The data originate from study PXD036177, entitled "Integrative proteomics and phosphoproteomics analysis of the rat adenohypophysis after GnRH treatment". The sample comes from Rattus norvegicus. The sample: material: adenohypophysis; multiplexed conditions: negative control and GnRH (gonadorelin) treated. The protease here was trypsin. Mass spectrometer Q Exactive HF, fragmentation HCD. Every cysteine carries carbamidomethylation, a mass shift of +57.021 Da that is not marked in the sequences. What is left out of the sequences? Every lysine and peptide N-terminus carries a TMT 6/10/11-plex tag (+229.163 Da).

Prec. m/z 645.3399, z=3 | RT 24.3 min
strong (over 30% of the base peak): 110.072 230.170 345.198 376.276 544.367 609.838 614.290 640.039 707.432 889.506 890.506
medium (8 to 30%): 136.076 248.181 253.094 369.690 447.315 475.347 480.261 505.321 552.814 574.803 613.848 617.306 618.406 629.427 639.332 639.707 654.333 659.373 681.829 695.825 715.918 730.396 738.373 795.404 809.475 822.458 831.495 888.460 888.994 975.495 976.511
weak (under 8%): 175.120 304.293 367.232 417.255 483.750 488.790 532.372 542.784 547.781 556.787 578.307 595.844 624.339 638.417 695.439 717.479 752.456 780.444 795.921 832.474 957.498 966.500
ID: N(deam)GSGALTGSHDYPAK, secure, 99%
Mods: deamidation on N1; Formula: C78[13C]8H134N20[15N]2O28; Precursor mass error: +1.6 ppm; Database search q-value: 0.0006
Interpreted peaks: {"110.072": "immonium H", "136.076": "immonium Y", "230.170": "cleaved tag", "253.094": "internal HD", "345.198": "b1", "376.276": "y1", "447.315": "y2", "480.261": "y6^2", "544.367": "y3", "547.781": "b10-18^2", "556.787": "b10^2", "614.290": "b11^2", "617.306": "b5", "639.332": "p-18^3", "695.825": "b12^2", "707.432": "y4", "730.396": "b6", "795.404": "y14^2", "822.458": "y5", "888.460": "b8", "957.498": "b9-18", "975.495": "b9"}